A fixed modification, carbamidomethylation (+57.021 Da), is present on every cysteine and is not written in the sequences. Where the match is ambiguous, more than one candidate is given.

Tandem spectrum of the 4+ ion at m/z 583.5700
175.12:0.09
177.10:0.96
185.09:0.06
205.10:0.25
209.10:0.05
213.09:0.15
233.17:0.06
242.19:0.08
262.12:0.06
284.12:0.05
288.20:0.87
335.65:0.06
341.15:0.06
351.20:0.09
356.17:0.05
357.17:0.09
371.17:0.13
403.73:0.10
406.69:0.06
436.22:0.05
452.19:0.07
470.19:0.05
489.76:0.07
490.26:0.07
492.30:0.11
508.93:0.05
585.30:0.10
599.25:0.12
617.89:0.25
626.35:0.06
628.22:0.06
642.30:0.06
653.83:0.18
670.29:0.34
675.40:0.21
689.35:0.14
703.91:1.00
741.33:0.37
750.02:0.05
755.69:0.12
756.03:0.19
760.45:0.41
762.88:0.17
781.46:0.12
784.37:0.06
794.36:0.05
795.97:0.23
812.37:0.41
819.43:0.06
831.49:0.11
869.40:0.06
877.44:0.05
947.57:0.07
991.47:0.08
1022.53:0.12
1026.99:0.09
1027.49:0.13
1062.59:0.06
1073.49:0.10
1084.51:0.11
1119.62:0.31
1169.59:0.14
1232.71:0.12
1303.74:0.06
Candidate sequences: {"GHGEAFAAALGDALLRPAPLDLR": "99%"}
Mods: none
Precursor error: +0.6 ppm
Cleavages seen: 11 of 22
Protein match: RsmB/NOP family class I SAM-dependent RNA methyltransferase (sun1, Q0K7A5)
Residues: 176-198
Assigned peaks: y(13)(2+) 703.91, y(2) 288.20, y(14)(2+) 760.45, b(9) 812.37, b(8) 741.33, b(7) 670.29, y(11)(2+) 617.89, y(15)(2+) 795.97, y(12)(2+) 675.40, b(8)(2+) 371.17, b(21)(2+) 1022.53, b(6) 599.25, y(7) 781.46, y(16)(2+) 831.49, y(1) 175.12, b(5) 452.19, a(7) 642.30, b(7)(2+) 335.65, b(9)(2+) 406.69, a(9) 784.37, b(9)-H2O 794.36

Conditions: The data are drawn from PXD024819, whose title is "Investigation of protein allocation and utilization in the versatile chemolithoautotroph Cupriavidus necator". The sample comes from Cupriavidus necator H16. The sample: strain: H16 (DSM 428); genome: GCA_000009285.2; material: whole cells; setting: chemostat steady state; medium: minimal medium, ammonium limitation (fructose carbon source); dilution rate: 0.20 per hour. Proteins were digested with trypsin. Instrument: Q Exactive HF; fragmentation: HCD.